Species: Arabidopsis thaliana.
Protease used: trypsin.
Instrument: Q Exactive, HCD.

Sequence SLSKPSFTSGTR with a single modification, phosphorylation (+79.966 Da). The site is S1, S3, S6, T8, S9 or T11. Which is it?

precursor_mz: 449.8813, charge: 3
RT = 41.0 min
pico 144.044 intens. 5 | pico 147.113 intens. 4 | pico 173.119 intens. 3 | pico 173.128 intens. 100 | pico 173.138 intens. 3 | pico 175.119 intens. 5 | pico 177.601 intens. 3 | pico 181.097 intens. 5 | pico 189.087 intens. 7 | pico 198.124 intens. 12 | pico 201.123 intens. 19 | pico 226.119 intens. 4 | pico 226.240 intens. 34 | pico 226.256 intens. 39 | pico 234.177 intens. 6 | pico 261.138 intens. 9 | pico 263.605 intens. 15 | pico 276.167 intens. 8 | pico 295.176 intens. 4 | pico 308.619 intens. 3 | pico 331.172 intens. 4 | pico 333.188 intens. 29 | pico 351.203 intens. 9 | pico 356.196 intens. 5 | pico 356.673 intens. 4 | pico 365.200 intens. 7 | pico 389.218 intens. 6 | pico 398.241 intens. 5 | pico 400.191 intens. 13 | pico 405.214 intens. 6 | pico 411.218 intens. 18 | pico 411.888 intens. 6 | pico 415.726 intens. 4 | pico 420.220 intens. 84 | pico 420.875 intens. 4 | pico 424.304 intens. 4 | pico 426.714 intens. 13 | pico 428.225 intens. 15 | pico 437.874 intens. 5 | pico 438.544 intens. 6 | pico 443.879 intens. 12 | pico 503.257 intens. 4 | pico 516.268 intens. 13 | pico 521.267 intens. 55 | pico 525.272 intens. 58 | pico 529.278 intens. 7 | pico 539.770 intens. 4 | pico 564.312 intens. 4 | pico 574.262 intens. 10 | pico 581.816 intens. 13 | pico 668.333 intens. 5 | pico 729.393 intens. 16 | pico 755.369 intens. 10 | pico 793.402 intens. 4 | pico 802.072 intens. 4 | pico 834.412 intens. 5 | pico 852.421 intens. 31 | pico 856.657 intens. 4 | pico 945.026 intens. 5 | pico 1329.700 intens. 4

When tested against b2 at 201.123 and y10^2+ at 574.262, the placement at S3 holds and the placement at S1 does not. Checked against y8^2+ at 426.714, y7 at 755.369 and y8 at 852.421: S3 fits, no fit for S6. ion(s): y8^2+ at 426.714, y5 at 521.267 and y8 at 852.421 | fits: S3 | does not fit: T8. The location is S3: SLS[+79.9663]KPSFTSGTR.

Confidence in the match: confident
Fragment matches: y1 175.119, y2 276.167, y3 333.188, y4 420.220, y5 521.267, y5^2+ 261.138, y6 668.333, y7 755.369, y8 852.421, y8^2+ 426.714, y10^2+ 574.262, y11^3+ 420.875, b2 201.123, y5-H2O 503.257, y8-H2O 834.412, y10-H3PO4^2+ 525.272, y11-H3PO4^2+ 581.816, b4-H3PO4 398.241, b7-H3PO4 729.393, b7-H3PO4^2+ 365.200, b8-H3PO4^2+ 415.726, a2 173.128, parent-H2O^3+ 443.879, internal TS 189.087